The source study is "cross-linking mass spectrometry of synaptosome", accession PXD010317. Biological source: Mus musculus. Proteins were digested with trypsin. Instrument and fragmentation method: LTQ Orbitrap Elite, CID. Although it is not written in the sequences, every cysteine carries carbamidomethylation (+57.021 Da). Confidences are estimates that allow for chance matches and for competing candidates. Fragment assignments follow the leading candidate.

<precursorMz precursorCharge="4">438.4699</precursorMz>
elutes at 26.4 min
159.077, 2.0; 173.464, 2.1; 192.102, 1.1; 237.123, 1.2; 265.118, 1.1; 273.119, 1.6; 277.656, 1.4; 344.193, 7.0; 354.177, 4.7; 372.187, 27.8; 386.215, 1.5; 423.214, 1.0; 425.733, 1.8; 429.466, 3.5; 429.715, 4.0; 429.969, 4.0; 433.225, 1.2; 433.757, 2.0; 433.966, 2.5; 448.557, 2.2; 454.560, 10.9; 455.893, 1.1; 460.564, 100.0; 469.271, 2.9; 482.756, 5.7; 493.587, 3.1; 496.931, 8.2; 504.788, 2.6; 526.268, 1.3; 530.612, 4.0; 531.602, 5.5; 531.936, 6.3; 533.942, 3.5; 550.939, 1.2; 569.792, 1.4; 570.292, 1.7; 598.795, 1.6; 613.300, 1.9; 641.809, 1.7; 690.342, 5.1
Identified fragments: 482.756 is y9++; 569.792 is y11++; 641.809 is y13++; 690.342 is y14++; 460.564 is y14+++; 493.587 is y15+++; 531.602 is y17+++; 159.077 is b2; 273.119 is b4; 372.187 is b5; 526.268 is b7; 613.300 is b8; 354.177 is b5-H2O; 344.193 is a5; 433.966 is precursor-H2O++++; 531.936 is y17+++ isotope; 570.292 is y11++ isotope
Possible sequences:
1) TGGGVPGSSSPHPGTGSRR | probable
Mods: none; Monoisotopic mass: 1749.8507 Da; Precursor mass error: -0.1 ppm; Bond coverage: 7 of 18; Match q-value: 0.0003; Source protein: Arf-GAP with GTPase, ANK repeat and PH domain-containing protein 2 (Agap2, Q3UHD9); Location: 159-177; Taxon: Mus musculus; Precursor neutral mass: 1749.850 Da; Order taken from the database: T1-G2, P11-R19